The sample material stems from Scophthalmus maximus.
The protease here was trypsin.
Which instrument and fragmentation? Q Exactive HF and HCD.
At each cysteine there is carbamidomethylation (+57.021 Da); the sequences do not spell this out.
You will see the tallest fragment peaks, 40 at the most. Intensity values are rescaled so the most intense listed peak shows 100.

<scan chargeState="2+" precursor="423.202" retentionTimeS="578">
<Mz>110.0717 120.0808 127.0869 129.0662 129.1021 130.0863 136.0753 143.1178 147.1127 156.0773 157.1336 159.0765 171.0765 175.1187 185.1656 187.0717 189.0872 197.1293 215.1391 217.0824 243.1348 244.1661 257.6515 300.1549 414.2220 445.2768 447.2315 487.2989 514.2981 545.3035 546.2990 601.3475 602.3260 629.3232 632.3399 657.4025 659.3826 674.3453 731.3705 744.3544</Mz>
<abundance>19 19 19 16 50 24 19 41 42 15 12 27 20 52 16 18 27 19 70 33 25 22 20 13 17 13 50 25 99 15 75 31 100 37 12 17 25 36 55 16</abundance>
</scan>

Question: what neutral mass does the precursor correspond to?
The expression (m/z − 1.00728) × 2 evaluates to 844.389 Da.

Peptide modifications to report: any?
No, none.

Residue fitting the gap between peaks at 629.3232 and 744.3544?
A gap of 115.0312 fits aspartate (D), residue mass 115.0269.

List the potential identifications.
  TDDPLER (0.98)

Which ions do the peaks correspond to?
514.2981 is y(4), 175.1187 is y(1), 629.3232 is y(5), 217.0824 is b(2), 189.0872 is a(2), 257.6515 is y(4)(2+), 744.3544 is y(6)

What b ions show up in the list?
b2.

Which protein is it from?
Anion exchange protein (slc4a2b, A0A8D3AYS7), residues 778 to 784 (shared; other genes: 2).

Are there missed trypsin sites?
None present.